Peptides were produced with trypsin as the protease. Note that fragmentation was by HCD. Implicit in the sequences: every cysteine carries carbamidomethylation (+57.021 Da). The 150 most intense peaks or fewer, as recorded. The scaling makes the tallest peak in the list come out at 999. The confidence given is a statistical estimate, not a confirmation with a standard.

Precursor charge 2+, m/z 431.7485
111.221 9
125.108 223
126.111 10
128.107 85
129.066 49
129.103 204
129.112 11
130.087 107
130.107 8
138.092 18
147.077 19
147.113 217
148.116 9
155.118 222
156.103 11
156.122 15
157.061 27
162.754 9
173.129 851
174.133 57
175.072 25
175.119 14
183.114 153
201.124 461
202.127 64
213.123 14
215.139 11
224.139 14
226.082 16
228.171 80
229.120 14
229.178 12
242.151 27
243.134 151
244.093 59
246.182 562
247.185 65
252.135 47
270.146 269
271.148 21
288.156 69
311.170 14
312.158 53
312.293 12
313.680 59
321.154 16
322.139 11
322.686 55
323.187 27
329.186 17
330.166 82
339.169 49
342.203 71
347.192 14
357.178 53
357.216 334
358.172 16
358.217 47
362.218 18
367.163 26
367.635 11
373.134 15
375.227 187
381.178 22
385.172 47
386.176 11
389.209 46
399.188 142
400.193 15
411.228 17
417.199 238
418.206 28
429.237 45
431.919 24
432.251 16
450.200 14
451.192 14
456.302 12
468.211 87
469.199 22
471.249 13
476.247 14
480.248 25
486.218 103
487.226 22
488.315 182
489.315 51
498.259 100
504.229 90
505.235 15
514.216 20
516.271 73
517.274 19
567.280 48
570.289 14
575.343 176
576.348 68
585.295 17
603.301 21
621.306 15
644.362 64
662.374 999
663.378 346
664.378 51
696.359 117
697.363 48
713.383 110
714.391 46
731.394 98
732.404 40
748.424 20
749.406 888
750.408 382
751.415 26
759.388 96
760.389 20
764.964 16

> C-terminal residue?
Lysine [K].

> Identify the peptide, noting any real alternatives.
{"LSSSIQ[+0.9840]VK": 0.99}

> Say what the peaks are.
y1 at 147.11; y2 at 246.18; y3 at 375.23; y4 at 488.32; y5 at 575.34; y6 at 662.37; y7 at 749.41; b2 at 201.12; b3 at 288.16; y1-H2O at 129.10; y1-NH3 at 130.09; y2-H2O at 228.17; y3-H2O at 357.22; y6-H2O at 644.36; y6-H2O++ at 322.69; y7-H2O at 731.39; b2-H2O at 183.11; b3-H2O at 270.15; b4-H2O at 357.18; a2 at 173.13; internal SS-CO at 147.08; internal SS-H2O at 157.06; internal SS at 175.07; internal IQ[+0.9840]-CO at 215.14; internal Q[+0.9840]V at 229.12; internal IQ[+0.9840] at 243.13; internal SIQ[+0.9840]-H2O at 312.16; internal SIQ[+0.9840] at 330.17; internal IQ[+0.9840]V at 342.20; internal SSIQ[+0.9840] at 417.20; internal SIQ[+0.9840]V at 429.24; y1-H2O 13C at 130.11; y1 13C at 148.12; a2 13C at 174.13; b2 13C at 202.13; y2 13C at 247.19; b3-H2O 13C at 271.15; y6-H2O++ 13C at 323.19; y3-H2O 13C at 358.22; internal SSIQ[+0.9840] 13C at 418.21; y4 13C at 489.32; y5 13C at 576.35; y6 13C at 663.38; y6 13C2 at 664.38; y7 13C at 750.41; y7 13C2 at 751.42

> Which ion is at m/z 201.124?
m/z 201.124 is labelled b2, which refers to the first 2 residues (LS), charge 1+.

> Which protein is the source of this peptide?
ELL-associated factor 1 (EAF1, Q96JC9), residues 102 to 109.

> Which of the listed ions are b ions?
b2 and b3.